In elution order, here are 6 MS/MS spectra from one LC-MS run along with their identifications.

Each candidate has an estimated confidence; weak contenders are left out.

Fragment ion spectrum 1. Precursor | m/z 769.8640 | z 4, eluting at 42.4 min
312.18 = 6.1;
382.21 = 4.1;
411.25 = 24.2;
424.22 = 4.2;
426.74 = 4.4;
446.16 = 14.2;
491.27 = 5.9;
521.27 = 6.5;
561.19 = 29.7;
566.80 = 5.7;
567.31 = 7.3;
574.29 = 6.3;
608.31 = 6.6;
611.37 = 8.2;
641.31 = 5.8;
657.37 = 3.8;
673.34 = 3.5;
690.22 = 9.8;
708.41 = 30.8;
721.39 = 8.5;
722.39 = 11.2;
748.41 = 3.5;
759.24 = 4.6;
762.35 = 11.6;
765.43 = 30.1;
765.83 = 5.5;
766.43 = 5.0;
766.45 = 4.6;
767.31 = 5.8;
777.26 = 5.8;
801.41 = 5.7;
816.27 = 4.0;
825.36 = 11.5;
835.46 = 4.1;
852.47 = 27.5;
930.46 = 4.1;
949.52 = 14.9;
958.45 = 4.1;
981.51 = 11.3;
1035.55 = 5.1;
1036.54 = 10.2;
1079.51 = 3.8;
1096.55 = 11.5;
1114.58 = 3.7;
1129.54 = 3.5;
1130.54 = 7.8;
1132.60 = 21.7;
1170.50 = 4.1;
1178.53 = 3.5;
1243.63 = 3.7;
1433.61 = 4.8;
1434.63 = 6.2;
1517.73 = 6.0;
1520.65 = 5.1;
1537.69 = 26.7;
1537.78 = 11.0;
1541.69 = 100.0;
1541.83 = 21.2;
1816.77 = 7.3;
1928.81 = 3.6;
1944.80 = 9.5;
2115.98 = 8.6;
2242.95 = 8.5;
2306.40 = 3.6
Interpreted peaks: 521.27 is y4; 566.80 is y11²⁺; 608.31 is y5; 721.39 is y6; 1035.55 is y10; 1114.58 is y11-H2O; 1132.60 is y11; 1178.53 is b21²⁺; 1243.63 is y12-NH3; 1816.77 is b15; 1944.80 is b16; 2242.95 is b20
Best candidate: GM[+15.9949]VC[+71.0371]QEHSC[+71.0371]KPGQVC[+71.0371]QPSGGILSC[+71.0371]VTK (highly likely, 90%)

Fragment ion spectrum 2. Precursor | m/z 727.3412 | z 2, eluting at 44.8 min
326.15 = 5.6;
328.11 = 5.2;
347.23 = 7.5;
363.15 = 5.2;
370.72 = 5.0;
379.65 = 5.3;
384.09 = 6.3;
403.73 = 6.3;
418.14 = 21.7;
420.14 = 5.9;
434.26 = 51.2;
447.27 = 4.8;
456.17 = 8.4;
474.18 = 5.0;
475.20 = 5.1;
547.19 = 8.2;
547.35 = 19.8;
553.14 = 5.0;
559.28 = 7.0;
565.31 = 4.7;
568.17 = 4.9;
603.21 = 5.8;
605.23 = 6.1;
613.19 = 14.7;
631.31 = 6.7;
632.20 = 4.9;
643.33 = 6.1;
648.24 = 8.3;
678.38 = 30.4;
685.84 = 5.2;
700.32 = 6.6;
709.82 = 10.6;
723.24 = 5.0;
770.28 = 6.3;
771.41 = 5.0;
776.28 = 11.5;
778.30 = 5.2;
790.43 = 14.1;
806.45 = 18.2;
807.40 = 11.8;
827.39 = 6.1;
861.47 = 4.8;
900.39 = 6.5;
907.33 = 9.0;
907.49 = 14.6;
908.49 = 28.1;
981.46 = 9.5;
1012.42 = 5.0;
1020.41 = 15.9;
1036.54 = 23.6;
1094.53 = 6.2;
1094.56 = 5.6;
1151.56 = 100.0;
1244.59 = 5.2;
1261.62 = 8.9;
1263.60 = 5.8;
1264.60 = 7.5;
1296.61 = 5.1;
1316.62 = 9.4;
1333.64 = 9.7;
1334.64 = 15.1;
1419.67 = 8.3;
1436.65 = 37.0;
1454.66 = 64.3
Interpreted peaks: 347.23 is y3; 403.73 is y7²⁺; 418.14 is b3; 434.26 is y4; 547.19 is b4; 547.35 is y5; 631.31 is y11-H2O²⁺; 648.24 is b5; 678.38 is y6; 776.28 is b6; 806.45 is y7; 907.33 is b7; 907.49 is y8; 1020.41 is b8; 1036.54 is y9; 1151.56 is y10; 1261.62 is y11-H2O
Best candidate: C[+71.0371]QDETQMISSLK (almost certain, 99%)

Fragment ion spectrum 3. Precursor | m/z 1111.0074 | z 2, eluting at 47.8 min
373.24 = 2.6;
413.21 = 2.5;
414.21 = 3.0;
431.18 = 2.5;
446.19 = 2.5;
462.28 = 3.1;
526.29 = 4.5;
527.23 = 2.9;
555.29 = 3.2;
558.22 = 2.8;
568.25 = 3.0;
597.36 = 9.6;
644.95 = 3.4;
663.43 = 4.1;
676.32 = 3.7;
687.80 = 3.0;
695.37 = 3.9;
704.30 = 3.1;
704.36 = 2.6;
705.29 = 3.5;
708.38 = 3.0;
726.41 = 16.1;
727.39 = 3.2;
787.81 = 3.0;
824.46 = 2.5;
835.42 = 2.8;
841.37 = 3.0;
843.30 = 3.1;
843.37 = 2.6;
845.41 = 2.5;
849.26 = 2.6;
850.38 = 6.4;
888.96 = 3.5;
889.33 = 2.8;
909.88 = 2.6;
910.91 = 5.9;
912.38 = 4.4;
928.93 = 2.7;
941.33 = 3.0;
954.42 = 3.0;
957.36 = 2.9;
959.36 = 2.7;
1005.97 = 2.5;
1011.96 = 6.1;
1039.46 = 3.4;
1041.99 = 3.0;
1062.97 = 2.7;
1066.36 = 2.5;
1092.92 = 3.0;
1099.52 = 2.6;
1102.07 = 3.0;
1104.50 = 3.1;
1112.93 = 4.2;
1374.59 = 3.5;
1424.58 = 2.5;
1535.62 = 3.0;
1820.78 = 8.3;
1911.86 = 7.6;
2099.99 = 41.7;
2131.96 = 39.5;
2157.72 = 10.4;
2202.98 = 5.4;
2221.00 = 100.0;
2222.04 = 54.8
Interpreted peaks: 414.21 is y4-NH3; 597.36 is b6; 676.32 is y6; 708.38 is b7-H2O; 726.41 is b7; 910.91 is y16²⁺; 954.42 is y17²⁺; 1820.78 is y16
Best candidate: TVLSPVEPSC[+71.0371]EGM[+15.9949]QC[+71.0371]AAGQR (highly likely, 90%)

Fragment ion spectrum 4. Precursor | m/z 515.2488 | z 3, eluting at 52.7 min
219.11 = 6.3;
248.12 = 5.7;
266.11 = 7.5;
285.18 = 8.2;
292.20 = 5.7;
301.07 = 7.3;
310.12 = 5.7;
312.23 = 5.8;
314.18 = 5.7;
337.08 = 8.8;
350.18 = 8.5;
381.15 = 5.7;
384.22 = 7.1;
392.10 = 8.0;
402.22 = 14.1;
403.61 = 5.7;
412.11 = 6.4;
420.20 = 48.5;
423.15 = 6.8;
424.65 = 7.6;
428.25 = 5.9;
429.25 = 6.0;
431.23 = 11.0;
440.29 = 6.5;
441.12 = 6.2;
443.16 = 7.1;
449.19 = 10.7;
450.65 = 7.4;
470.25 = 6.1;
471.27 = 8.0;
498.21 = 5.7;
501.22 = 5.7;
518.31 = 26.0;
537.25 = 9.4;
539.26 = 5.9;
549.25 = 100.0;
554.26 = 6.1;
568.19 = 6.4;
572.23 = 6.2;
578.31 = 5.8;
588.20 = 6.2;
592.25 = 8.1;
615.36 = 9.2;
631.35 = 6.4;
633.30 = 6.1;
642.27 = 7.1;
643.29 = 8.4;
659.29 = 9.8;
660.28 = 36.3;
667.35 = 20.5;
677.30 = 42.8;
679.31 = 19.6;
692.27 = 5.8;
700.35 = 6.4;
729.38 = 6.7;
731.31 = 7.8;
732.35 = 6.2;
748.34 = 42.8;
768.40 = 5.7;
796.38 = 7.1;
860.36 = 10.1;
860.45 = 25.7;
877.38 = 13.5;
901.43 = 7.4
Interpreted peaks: 219.11 is internal FA; 420.20 is y3; 431.23 is b4-H2O; 549.25 is y4; 578.31 is b5-H2O; 659.29 is y5-H2O; 660.28 is y5-NH3; 667.35 is b6; 677.30 is y5; 731.31 is y6-NH3; 748.34 is y6; 796.38 is b7; 860.36 is y7-NH3; 877.38 is y7
Best candidate: YALTFAEAQEAC[+71.0371]R (highly likely, 90%)

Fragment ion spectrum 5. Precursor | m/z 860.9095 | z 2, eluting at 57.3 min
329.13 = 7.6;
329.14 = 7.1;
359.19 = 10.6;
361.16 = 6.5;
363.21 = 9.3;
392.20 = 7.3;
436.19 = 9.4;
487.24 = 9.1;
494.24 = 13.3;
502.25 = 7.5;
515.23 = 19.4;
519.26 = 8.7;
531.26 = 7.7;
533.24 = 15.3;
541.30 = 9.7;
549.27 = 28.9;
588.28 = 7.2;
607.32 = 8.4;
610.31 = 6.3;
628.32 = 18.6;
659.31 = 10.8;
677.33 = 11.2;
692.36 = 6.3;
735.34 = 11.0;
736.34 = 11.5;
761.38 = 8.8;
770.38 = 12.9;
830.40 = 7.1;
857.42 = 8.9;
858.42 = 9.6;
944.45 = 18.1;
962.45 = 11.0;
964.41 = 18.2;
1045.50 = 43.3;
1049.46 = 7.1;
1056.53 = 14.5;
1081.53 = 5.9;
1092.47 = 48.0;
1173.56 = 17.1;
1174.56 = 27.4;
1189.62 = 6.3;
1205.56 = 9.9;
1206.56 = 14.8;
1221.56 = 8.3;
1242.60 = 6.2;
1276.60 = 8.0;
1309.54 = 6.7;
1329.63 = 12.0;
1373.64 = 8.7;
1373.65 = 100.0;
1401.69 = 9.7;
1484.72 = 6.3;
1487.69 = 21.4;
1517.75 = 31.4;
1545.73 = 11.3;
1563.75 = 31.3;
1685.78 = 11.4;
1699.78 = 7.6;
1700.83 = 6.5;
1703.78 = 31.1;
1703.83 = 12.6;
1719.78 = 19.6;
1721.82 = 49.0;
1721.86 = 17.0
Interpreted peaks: 359.19 is y3; 515.23 is y4-H2O; 533.24 is y4; 541.30 is b5; 962.45 is y9; 1049.46 is y10; 1309.54 is y12
Best candidate: GLIQEMSGDASVC[+71.0371]PDK (highly likely, 90%)

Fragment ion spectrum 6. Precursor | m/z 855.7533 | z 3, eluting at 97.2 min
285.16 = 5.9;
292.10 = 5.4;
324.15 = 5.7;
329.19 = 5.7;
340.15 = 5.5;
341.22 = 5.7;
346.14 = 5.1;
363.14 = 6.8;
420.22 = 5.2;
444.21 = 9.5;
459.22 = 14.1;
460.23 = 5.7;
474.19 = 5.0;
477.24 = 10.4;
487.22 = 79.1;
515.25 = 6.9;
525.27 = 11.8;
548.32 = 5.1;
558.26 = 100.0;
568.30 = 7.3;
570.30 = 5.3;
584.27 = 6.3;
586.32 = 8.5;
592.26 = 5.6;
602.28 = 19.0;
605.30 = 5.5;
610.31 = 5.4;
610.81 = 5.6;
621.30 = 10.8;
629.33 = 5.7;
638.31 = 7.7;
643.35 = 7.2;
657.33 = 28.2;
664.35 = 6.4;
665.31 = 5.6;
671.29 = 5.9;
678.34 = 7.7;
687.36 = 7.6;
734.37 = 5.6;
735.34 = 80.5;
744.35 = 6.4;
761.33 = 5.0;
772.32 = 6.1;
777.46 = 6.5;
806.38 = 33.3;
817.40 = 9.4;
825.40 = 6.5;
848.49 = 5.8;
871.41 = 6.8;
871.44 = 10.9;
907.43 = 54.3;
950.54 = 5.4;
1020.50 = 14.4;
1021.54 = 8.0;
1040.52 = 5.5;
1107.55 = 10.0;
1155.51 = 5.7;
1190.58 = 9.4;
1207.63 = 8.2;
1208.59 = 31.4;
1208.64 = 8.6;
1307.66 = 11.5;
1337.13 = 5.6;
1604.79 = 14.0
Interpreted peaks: 340.15 is b3; 420.22 is y3; 444.21 is internal VDTQ; 477.24 is y4; 487.22 is b4; 558.26 is b5; 621.30 is y6; 629.33 is a6; 657.33 is b6; 735.34 is y8; 806.38 is y9; 907.43 is y10; 1020.50 is y11; 1107.55 is y12; 1190.58 is y13-H2O; 1208.59 is y13; 1307.66 is y14
Best candidate: [-17.0265]-QDLFAVDTQVGTVTSLTAGGSGGSWK (almost certain, 99%)

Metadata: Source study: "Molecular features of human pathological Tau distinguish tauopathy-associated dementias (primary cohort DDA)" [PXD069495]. Sample organism: Homo sapiens. Recorded for this sample: material: cerebral cortex; clinical group: Alzheimer disease; extract: sarkosyl-insoluble fraction. Proteolysis was carried out with trypsin. The peptides were measured on timsTOF Pro.